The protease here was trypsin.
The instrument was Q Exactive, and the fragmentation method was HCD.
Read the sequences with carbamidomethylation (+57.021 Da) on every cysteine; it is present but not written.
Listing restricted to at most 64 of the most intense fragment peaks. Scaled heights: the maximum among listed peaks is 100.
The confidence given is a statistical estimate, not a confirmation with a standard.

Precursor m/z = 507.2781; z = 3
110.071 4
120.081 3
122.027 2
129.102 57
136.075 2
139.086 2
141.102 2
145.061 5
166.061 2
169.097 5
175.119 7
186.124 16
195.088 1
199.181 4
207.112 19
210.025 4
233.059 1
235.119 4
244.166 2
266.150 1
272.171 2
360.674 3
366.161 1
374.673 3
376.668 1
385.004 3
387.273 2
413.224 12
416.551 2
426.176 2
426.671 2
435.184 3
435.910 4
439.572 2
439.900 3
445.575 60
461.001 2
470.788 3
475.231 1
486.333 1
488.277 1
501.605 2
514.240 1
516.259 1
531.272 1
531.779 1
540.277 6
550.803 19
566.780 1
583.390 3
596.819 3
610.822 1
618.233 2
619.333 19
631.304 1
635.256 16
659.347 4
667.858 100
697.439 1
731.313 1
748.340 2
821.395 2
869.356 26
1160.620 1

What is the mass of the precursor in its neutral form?
It is 1518.812 Da, since (m/z − 1.00728) × 3 gives that value.

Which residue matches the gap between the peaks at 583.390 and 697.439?
The difference is 114.049, which corresponds to asparagine (N), residue mass 114.043.

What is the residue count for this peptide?
Length: 13 residues.

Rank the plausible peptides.
1. GKPHCSRNPVLVR (0.90)

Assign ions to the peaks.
{"imm. H": 110.071, "b(2)-NH3": 169.097, "y(1)": 175.119, "b(2)": 186.124, "b(3)-NH3": 266.150, "y(3)": 387.273, "y(10)+++": 413.224, "y(11)+++": 445.575, "y(8)++": 470.788, "y(12)+++": 488.277, "p-NH3+++": 501.605, "y(9)++": 550.803, "y(5)": 583.390, "y(10)-NH3++": 610.822, "y(10)++": 619.333, "y(11)-NH3++": 659.347, "y(11)++": 667.858, "y(6)": 697.439}